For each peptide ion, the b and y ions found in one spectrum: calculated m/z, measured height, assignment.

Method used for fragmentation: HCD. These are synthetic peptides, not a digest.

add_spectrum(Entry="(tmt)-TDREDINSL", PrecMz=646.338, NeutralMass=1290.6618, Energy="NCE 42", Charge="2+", data={132.102: (8, "y(1)"), 219.134: (13, "y(2)"), 331.218: (5, "b(1)"), 366.198: (8, "b(4)^2+"), 423.711: (100, "b(5)^2+"), 446.245: (20, "b(2)"), 480.253: (4, "b(6)^2+"), 537.275: (15, "b(7)^2+"), 580.791: (5, "b(8)^2+"), 731.389: (2, "b(4)"), 846.415: (17, "b(5)"), 959.500: (3, "b(6)"), 961.458: (2, "y(8)"), 1073.542: (4, "b(7)")})

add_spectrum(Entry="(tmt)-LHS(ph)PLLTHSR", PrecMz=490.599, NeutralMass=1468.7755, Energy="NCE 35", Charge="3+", data={175.119: (20, "y(1)"), 200.109: (9, "y(3)^2+"), 240.660: (11, "b(2)^2+"), 250.632: (10, "y(4)^2+"), 262.151: (15, "y(2)"), 307.174: (6, "y(5)^2+"), 324.159: (14, "b(3)^2+"), 343.254: (21, "b(1)"), 363.716: (1, "y(6)^2+"), 372.686: (5, "b(4)^2+"), 399.210: (30, "y(3)"), 412.243: (16, "y(7)^2+"), 429.228: (6, "b(5)^2+"), 480.313: (17, "b(2)"), 500.258: (100, "y(4)"), 613.342: (93, "y(5)"), 726.426: (21, "y(6)"), 823.478: (11, "y(7)")})

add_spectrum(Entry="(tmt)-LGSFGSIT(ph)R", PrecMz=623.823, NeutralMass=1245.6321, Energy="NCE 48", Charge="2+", data={175.119: (100, "y(1)"), 343.254: (85, "b(1)"), 400.276: (40, "b(2)"), 487.308: (89, "b(3)"), 634.376: (31, "b(4)"), 691.398: (63, "b(5)"), 778.430: (25, "b(6)")})

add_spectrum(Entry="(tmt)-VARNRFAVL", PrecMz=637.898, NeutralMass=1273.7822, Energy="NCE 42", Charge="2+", data={132.102: (60, "y(1)"), 231.170: (60, "y(2)"), 329.239: (100, "b(1)"), 335.714: (15, "b(4)^2+"), 400.276: (79, "b(2)"), 413.764: (60, "b(5)^2+"), 487.298: (38, "b(6)^2+"), 522.817: (51, "b(7)^2+"), 556.377: (25, "b(3)"), 572.351: (43, "b(8)^2+"), 605.377: (31, "y(5)"), 670.420: (31, "b(4)"), 719.420: (29, "y(6)")})

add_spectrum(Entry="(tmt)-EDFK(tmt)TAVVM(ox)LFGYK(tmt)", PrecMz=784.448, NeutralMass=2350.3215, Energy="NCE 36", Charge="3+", data={359.213: (9, "b(1)"), 372.218: (1, "y(4)^2+"), 376.276: (34, "y(1)"), 474.240: (39, "b(2)"), 489.787: (10, "b(4)^2+"), 539.339: (22, "y(2)"), 540.310: (18, "b(5)^2+"), 575.829: (74, "b(6)^2+"), 596.361: (84, "y(3)"), 621.308: (5, "b(3)"), 625.363: (100, "b(7)^2+"), 674.897: (82, "b(8)^2+"), 743.429: (70, "y(4)"), 748.415: (40, "b(9)^2+"), 804.957: (15, "b(10)^2+"), 856.513: (34, "y(5)"), 866.018: (1, "y(11)^2+"), 878.491: (5, "b(11)^2+"), 907.002: (3, "b(12)^2+"), 939.552: (50, "y(12)^2+"), 978.566: (5, "b(4)"), 988.534: (2, "b(13)^2+"), 997.065: (2, "y(13)^2+"), 1003.548: (8, "y(6)"), 1079.614: (3, "b(5)"), 1102.617: (6, "y(7)"), 1150.651: (8, "b(6)"), 1201.685: (2, "y(8)"), 1249.719: (12, "b(7)"), 1348.788: (7, "b(8)")})

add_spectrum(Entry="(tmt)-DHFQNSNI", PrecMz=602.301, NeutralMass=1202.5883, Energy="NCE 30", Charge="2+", data={132.102: (2, "y(1)"), 246.145: (19, "y(2)"), 333.177: (6, "y(3)"), 345.197: (13, "b(1)"), 379.195: (72, "b(4)^2+"), 430.206: (3, "y(7)^2+"), 436.217: (100, "b(5)^2+"), 447.220: (6, "y(4)"), 479.733: (81, "b(6)^2+"), 482.256: (49, "b(2)"), 536.754: (81, "b(7)^2+"), 575.278: (3, "y(5)"), 629.324: (55, "b(3)"), 757.383: (46, "b(4)"), 871.426: (19, "b(5)"), 958.458: (10, "b(6)"), 1072.501: (4, "b(7)")})

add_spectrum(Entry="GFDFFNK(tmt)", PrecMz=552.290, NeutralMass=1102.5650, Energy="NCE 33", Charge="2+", data={205.097: (10, "b(2)"), 320.124: (22, "b(3)"), 376.276: (19, "y(1)"), 467.193: (3, "b(4)"), 490.319: (37, "y(2)"), 523.779: (100, "y(6)^2+"), 637.387: (29, "y(3)"), 784.456: (8, "y(4)"), 899.482: (4, "y(5)")})

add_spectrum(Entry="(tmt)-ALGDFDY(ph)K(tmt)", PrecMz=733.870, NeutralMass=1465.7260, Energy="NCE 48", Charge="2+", data={301.207: (100, "b(1)"), 376.276: (22, "y(1)"), 414.291: (26, "b(2)"), 471.313: (12, "b(3)"), 586.340: (49, "b(4)"), 619.305: (19, "y(2)"), 733.408: (3, "b(5)"), 734.332: (3, "y(3)"), 848.435: (17, "b(6)"), 881.401: (5, "y(4)")})

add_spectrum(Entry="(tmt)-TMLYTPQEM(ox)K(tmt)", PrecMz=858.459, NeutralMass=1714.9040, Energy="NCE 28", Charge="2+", data={331.218: (29, "b(1)"), 376.276: (29, "y(1)"), 462.258: (43, "b(2)"), 523.311: (14, "y(2)"), 575.342: (57, "b(3)"), 738.406: (71, "b(4)"), 839.453: (100, "b(5)"), 877.465: (71, "y(5)"), 978.513: (29, "y(6)"), 1141.576: (29, "y(7)"), 1254.660: (14, "y(8)")})

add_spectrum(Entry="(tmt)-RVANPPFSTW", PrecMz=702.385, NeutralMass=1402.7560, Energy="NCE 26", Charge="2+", data={205.097: (25, "y(1)"), 306.145: (29, "y(2)"), 384.240: (16, "b(5)^2+"), 393.177: (4, "y(3)"), 432.766: (16, "b(6)^2+"), 506.301: (32, "b(7)^2+"), 549.817: (36, "b(8)^2+"), 556.377: (13, "b(3)"), 600.340: (70, "b(9)^2+"), 637.298: (7, "y(5)"), 670.420: (100, "b(4)"), 734.351: (90, "y(6)"), 767.473: (9, "b(5)"), 1011.594: (22, "b(7)"), 1098.626: (27, "b(8)"), 1199.673: (14, "b(9)")})

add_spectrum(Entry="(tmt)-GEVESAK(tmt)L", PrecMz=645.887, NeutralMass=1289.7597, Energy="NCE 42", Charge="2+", data={287.192: (24, "b(1)"), 416.234: (100, "b(2)"), 489.360: (32, "y(2)"), 515.303: (40, "b(3)"), 560.397: (24, "y(3)"), 580.340: (21, "b(7)^2+"), 644.345: (75, "b(4)"), 647.429: (38, "y(4)"), 731.377: (52, "b(5)"), 776.472: (25, "y(5)"), 802.414: (29, "b(6)"), 875.540: (18, "y(6)"), 1004.583: (17, "y(7)")})

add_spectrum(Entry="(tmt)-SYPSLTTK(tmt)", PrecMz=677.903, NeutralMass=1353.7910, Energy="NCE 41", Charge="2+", data={317.202: (100, "b(1)"), 376.276: (37, "y(1)"), 438.274: (2, "y(6)^2+"), 477.323: (32, "y(2)"), 480.266: (64, "b(2)"), 577.318: (4, "b(3)"), 578.371: (40, "y(3)"), 664.350: (21, "b(4)"), 691.455: (14, "y(4)"), 777.434: (14, "b(5)"), 778.487: (15, "y(5)"), 875.540: (68, "y(6)"), 878.482: (9, "b(6)"), 979.530: (4, "b(7)"), 1038.603: (11, "y(7)")})

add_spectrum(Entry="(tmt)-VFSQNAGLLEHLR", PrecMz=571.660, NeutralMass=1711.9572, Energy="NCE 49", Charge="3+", data={175.119: (43, "y(1)"), 213.135: (4, "y(3)^2+"), 288.203: (17, "y(2)"), 329.239: (100, "b(1)"), 334.198: (2, "y(5)^2+"), 425.262: (26, "y(3)"), 476.307: (57, "b(2)"), 554.305: (19, "y(4)"), 563.339: (37, "b(3)"), 667.389: (19, "y(5)"), 691.398: (22, "b(4)"), 780.473: (6, "y(6)"), 805.441: (11, "b(5)"), 837.494: (14, "y(7)"), 876.478: (4, "b(6)"), 908.531: (3, "y(8)"), 933.499: (6, "b(7)")})